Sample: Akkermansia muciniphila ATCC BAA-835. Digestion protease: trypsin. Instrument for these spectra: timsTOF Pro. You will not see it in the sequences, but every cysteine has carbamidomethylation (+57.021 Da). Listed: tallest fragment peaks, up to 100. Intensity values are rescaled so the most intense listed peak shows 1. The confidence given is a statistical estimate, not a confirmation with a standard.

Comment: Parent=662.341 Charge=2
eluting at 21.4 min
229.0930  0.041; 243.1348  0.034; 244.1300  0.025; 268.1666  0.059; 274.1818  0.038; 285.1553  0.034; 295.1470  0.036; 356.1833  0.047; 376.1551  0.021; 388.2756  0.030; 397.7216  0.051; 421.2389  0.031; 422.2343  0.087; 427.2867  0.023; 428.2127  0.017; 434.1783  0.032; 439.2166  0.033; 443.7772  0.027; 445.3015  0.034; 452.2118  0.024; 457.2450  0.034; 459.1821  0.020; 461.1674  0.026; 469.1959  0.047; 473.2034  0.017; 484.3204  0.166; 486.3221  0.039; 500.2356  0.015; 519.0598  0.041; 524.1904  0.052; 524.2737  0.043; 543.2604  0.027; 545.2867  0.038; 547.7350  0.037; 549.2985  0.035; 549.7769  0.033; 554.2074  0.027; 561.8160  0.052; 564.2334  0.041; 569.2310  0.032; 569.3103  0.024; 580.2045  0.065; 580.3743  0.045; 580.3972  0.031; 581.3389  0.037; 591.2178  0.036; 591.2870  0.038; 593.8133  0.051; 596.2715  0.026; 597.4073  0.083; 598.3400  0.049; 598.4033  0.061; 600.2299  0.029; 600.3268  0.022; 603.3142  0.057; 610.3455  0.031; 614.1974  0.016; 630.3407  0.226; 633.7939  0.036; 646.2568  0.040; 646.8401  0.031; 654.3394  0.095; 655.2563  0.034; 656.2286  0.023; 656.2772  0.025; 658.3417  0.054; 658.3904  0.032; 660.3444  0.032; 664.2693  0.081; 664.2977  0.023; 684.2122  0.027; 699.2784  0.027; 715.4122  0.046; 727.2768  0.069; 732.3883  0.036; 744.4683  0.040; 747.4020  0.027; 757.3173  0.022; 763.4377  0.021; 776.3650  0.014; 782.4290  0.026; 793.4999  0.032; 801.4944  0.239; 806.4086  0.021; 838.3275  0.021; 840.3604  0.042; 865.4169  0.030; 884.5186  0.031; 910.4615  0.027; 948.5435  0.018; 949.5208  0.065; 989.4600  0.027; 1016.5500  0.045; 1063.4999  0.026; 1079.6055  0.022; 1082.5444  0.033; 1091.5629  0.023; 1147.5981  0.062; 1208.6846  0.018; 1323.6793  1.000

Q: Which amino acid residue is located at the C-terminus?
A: That is arginine (R).

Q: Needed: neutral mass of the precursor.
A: 1322.667 Da. Working: subtract the proton mass 1.00728 from the m/z, then multiply by 2.

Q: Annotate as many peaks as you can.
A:
484.3204,y4
597.4073,y5 +L
744.4683,y6 +F
801.4944,y7 +G
948.5435,y8 +M[+15.9949]
376.1551,b3 +M[+15.9949]LD
580.2045,b5 +M[+15.9949]G
727.2768,b6 +F
840.3604,b7 +L
580.3743,y5-NH3
776.3650,b7-CH4SO
699.2784,a6
630.3407,p-CH4SO^2+
1323.6793,p

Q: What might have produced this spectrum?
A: M[+15.9949]LDM[+15.9949]GFLPIVR
P(correct): 0.99